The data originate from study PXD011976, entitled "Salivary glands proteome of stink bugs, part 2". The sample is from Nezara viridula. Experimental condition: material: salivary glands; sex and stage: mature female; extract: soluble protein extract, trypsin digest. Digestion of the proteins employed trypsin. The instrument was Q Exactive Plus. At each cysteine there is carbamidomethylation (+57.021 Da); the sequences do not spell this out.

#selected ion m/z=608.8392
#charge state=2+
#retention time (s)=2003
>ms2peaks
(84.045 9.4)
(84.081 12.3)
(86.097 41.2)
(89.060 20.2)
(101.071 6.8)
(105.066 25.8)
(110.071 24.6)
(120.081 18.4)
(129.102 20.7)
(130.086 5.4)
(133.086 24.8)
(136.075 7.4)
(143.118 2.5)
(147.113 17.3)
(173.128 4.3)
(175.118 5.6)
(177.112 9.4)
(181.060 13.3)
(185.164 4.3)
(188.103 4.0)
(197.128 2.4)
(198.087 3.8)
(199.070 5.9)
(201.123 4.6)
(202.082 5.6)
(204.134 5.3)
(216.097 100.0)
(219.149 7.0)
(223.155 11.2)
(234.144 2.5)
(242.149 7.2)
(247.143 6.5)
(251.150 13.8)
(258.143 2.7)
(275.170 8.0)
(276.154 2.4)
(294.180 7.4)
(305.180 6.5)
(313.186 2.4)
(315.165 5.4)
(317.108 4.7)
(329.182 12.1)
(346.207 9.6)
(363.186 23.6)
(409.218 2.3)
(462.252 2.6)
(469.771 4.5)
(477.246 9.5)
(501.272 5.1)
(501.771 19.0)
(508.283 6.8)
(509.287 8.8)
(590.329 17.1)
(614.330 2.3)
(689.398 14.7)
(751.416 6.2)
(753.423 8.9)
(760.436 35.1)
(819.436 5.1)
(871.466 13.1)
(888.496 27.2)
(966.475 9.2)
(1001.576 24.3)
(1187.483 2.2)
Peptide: SQIQAVIMAAGK
Estimated probability: 0.99
Monoisotopic mass: 1215.6645 Da
Explained intensity: 54%
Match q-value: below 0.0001
Taxon: Nezara viridula
Measured neutral mass: 1215.664 Da
Order taken from the database: S1-Q2
Fragment matches:
84.05 → imm(Q-NH3)
84.08 → imm(K-NH3)
86.10 → imm(L/I)
101.07 → imm(Q)
129.10 → y1-H2O
130.09 → y1-NH3
147.11 → y1
188.10 → a2
198.09 → b2-H2O
199.07 → b2-NH3
204.13 → y2
216.10 → b2
242.15 → QI internal
258.14 → y3-NH3
275.17 → y3
313.19 → IQA internal
329.18 → b3
346.21 → y4
477.25 → y5
590.33 → y6
689.40 → y7
760.44 → y8
871.47 → b8
888.50 → y9
1001.58 → y10